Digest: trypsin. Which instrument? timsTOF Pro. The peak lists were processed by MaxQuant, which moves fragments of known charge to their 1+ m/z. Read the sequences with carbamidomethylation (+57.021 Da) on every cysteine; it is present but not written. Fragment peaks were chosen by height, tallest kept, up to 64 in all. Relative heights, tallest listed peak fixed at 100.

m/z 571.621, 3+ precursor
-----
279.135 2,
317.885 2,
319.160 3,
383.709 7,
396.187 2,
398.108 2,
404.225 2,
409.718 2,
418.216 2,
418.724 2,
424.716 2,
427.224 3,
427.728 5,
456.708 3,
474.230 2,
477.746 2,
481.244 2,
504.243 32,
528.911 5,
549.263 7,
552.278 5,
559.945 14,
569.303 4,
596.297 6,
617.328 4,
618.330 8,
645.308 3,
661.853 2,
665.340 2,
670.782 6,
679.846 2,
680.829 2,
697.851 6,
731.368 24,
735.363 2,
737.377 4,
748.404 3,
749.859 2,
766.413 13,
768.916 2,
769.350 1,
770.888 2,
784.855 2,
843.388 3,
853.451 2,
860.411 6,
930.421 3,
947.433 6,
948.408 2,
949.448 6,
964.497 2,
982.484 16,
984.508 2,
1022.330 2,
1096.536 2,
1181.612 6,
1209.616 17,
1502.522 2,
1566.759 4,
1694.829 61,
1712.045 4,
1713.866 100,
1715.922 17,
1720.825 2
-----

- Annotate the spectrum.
  319.160  y3
383.709  b6++
418.216  b7-H2O++
427.224  b7++
474.230  y9++
481.244  b4
504.243  y5
552.278  b5
596.297  b10-H2O++
617.328  y6
697.851  b12++
731.368  y7
748.404  b6-H2O
749.859  y13++
766.413  b6
843.388  y8-NH3
853.451  b7
860.411  y8
930.421  y9-NH3
947.433  y9
982.484  b8
1096.536  b9
1181.612  a10
1209.616  b10
1566.759  b14

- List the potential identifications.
  TLHEAK[hydroxyisobutyryl]SENLGQGDK 0.90